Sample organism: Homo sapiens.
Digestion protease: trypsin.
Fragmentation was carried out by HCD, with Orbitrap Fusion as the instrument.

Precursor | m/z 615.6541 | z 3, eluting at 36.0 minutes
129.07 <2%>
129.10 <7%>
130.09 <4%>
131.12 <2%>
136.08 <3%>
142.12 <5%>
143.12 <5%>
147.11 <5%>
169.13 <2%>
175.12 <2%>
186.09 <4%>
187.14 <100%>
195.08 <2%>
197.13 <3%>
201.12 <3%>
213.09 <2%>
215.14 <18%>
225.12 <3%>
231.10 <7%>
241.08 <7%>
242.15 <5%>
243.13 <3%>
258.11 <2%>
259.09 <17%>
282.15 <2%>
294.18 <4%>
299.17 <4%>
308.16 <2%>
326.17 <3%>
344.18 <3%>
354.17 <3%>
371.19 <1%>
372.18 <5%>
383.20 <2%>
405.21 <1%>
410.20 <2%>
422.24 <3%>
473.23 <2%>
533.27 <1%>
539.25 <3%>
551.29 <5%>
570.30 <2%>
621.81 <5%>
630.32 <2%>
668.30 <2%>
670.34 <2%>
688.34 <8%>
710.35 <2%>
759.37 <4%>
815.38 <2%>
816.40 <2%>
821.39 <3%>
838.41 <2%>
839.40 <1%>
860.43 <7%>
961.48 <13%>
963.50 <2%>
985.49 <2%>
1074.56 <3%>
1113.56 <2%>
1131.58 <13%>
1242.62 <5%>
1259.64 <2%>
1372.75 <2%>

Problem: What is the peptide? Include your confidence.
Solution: TIEEIQGLTTAHEQFK [99%]

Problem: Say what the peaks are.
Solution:
  187.14 a2
  215.14 b2
  259.09 int EE
  1131.58 y10
  961.48 y8
  688.34 y5
  231.10 int EE-CO
  241.08 int EE-H2O
  860.43 y7
  129.10 y1-H2O
  242.15 int IQ
  1242.62 y11-NH3
  621.81 y11-NH3^2
  372.18 int IEE
  147.11 y1
  551.29 y4
  299.17 int IQG
  759.37 y6
  294.18 y2
  130.09 y1-NH3
  186.09 int QG
  326.17 b3-H2O
  344.18 b3
  354.17 int IEE-H2O
  243.13 int IE
  225.12 int IE-H2O
  422.24 y3
  1074.56 y9
  197.13 b2-H2O
  1259.64 y11
  630.32 y11^2
  1113.56 y10-H2O
  473.23 b4
  258.11 int EQ
  371.19 int EIQ
  533.27 y4-H2O
  405.21 y3-NH3

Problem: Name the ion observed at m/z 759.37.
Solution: m/z 759.37 is assigned as y6, that is, the last 6 residues (AHEQFK), charge 1+.

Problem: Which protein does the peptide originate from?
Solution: Alpha-actinin-1 (ACTN1, P12814), residues 540 to 555.

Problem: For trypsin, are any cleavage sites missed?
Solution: Zero missed sites.

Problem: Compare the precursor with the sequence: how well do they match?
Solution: The m/z should be 615.6511 in theory, so the error is +4.8 ppm.